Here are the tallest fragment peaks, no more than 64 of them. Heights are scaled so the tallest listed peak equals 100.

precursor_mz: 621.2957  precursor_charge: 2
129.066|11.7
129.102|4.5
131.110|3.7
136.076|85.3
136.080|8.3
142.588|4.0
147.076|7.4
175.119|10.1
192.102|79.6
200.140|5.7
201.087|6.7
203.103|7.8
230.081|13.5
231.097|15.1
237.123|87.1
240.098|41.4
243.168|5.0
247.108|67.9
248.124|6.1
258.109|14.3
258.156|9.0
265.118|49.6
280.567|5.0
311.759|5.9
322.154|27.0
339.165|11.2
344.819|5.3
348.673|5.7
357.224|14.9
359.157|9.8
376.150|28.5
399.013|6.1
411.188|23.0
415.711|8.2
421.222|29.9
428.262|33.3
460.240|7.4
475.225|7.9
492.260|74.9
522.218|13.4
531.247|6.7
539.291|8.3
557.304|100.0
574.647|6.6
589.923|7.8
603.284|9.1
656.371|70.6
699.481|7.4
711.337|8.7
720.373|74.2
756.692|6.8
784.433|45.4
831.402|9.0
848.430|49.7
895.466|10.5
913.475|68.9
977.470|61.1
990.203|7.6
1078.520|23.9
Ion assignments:
557.304,y5-CH4SO
237.123,a2
136.076,imm. Y
492.260,y4
720.373,y6
656.371,y6-CH4SO
913.475,y8-CH4SO
247.108,b2-H2O
977.470,y8
848.430,y7
265.118,b2
784.433,y7-CH4SO
240.098,internal EQ-H2O
428.262,y4-CH4SO
421.222,y3
376.150,b3-H2O
322.154,y2
1078.520,y9
231.097,internal TE
357.224,y3-CH4SO
258.109,internal EQ
522.218,b4
175.119,y1
359.157,internal TEQ
258.156,y2-CH4SO
831.402,y7-NH3
415.711,y7-H2O 2+
203.103,internal TE-CO
201.087,internal EA
531.247,y9-NH3 2+
Best candidate: YTEQVEAVM[Oxidation]R
Posterior probability: 0.99
Calculated mass: 1240.5758 Da | Bond coverage: 8 of 9 | Taxon: Candidatus Thiodictyon | Order taken from the database: V5-E6

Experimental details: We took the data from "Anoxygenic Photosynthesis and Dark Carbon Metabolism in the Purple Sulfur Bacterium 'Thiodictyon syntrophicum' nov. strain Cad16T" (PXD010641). The sample was prepared from Candidatus Thiodictyon syntrophicum str. Cad16. Experimental condition: strain: Cad16T; genome: GCA_002813775.1; material: cells from in situ dialysis bag culture; medium: autotrophic Pfennig's medium II; setting: Lake Cadagno chemocline, in situ. Peptides were generated by digestion with trypsin. Spectra were recorded on Q Exactive using HCD fragmentation.